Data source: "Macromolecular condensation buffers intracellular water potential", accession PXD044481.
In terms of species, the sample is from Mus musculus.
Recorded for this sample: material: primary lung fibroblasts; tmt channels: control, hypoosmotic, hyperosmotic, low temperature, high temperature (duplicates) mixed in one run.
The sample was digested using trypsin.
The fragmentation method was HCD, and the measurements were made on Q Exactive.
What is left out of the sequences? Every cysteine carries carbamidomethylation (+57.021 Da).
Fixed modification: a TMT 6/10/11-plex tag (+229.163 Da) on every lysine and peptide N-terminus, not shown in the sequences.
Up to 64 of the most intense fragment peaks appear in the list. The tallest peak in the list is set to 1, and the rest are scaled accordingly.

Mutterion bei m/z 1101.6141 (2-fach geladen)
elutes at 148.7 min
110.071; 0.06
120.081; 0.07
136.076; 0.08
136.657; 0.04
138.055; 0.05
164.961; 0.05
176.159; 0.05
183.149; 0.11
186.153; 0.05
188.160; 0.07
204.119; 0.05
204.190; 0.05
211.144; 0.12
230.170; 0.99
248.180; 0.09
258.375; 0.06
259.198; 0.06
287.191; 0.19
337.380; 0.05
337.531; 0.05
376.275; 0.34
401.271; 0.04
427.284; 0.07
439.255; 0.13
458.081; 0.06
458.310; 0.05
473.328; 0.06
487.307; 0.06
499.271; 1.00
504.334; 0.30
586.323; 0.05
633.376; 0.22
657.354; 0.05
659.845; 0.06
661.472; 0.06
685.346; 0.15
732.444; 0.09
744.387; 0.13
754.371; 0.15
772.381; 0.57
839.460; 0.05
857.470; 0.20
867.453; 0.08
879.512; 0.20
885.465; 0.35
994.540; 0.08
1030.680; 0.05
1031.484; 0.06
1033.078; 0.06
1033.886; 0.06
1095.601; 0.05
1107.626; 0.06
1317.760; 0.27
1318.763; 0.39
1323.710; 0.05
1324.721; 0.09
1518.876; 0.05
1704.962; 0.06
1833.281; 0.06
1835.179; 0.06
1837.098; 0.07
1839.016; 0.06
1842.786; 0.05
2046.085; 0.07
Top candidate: GPDWSIPILDFVEQK - 0.99
Mods: only the fixed ones; Elemental formula: C98[13C]8H162N20[15N]2O28; Calculated mass: 2201.2138 Da; Mass error: -0.1 ppm; Bond coverage: 12 of 14; From protein: Cilia- and flagella-associated protein 36 (Cfap36, Q8C6E0); Location: 22-36; Measured neutral mass: 2201.214 Da; Order taken from the database: P2-D3, P7-I8
Interpreted peaks: y1 = 376.275, y2 = 504.334, y3 = 633.376, y4 = 732.444, y5 = 879.512, y6 = 994.540, y7 = 1107.626, y9 = 1317.760, b1 = 287.191, b3 = 499.271, b4 = 685.346, b5 = 772.381, b6 = 885.465, b8 = 1095.601, b10 = 1323.710, y2-NH3 = 487.307, b5-H2O = 754.371, b6-H2O = 867.453, a1 = 259.198, a4 = 657.354, a5 = 744.387, a6 = 857.470, internal-IP-CO = 183.149, internal-IP = 211.144, internal-PILD = 439.255, internal-PILDF = 586.323, imm. F = 120.081, tag ion = 230.170, y9 isotope = 1318.763